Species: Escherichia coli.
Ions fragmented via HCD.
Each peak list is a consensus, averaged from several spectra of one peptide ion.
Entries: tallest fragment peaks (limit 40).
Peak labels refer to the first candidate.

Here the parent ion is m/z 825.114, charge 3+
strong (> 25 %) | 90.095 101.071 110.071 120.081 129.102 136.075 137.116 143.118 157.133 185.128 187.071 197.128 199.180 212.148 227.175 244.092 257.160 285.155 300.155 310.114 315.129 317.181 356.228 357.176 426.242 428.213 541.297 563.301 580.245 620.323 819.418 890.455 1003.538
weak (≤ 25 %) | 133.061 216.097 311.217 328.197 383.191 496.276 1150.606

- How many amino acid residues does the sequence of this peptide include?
  Its length is 25 residues.

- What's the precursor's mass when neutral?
  2472.320 Da, where the mass equals 3 times (m/z − 1.00728).

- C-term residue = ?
  K = lysine.

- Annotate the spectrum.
  - y2+ +GK[+8.0142], 212.148
- y3+ +V, 311.217
- y4+ +D, 426.242
- y5+ +H, 563.301
- y6+ +G, 620.323
- y8+ +AQ, 819.418
- y9+ +A, 890.455
- y10+ +I, 1003.538
- y11+ +F, 1150.606
- b2+ +IA, 185.128
- b3+ +D, 300.155
- b4+ +Q, 428.213
- b5+ +L, 541.297
- y1-H2O+, 137.116
- a2+, 157.133
- internal AD, 187.071
- internal LI-CO, 199.180
- internal NT, 216.097
- internal LI, 227.175
- internal DQ, 244.092
- internal GGGI, 285.155
- internal GHD, 310.114
- internal ADQ, 315.129
- internal DQL, 357.176
- immonium Q, 101.071
- immonium H, 110.071
- immonium F, 120.081

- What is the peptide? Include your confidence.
  IADQLIVGGGIANTFIAAQGHDVGK[+8.0142]
Reliability: confident, 99%